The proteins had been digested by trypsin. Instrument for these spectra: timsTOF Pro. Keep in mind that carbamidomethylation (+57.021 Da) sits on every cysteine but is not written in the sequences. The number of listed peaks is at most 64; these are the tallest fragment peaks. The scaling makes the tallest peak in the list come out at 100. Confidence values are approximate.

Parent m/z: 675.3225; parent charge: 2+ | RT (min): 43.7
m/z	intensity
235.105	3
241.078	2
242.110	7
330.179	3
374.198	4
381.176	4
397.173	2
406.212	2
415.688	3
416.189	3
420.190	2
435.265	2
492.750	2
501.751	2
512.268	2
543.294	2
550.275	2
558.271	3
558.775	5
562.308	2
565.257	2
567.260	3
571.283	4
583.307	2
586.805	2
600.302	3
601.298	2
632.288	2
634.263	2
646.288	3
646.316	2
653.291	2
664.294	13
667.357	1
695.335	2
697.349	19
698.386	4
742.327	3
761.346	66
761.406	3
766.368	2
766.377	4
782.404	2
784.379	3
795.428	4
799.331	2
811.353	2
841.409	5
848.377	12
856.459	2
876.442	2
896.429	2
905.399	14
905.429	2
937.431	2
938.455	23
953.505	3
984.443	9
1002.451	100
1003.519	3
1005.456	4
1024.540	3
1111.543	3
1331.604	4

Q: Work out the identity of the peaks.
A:
  664.294 y6
  761.346 y7 +P
  381.176 y7^2
  848.377 y8 +S
  905.399 y9 +G
  1002.451 y10 +P
  558.271 y11^2 +L
  235.105 b2 +FS
  420.190 y4-H2O
  646.288 y6-H2O
  697.349 y7-CH4SO
  784.379 y8-CH4SO
  415.688 y8-H2O^2
  938.455 y10-CH4SO
  984.443 y10-H2O
  330.179 b3-H2O
  571.283 b6-H2O
  242.110 PGS internal
  565.257 PGSPPE internal
  416.189 y8-H2O^2+i

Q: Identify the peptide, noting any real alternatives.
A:
- FSLPGSPPESM[Oxidation]GK 99%

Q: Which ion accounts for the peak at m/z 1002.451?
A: At m/z 1002.451: y10, corresponding to the last 10 residues (PGSPPESMGK), charge 1+.

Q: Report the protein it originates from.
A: Rab GDP dissociation inhibitor (LOC113047815, A0A6P6K121, Carassius auratus), residues 56 to 68 (shared; other genes: 15).

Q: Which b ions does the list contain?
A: b2.

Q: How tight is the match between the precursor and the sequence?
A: The mass error is -2.1 ppm, as the calculated m/z is 675.3239.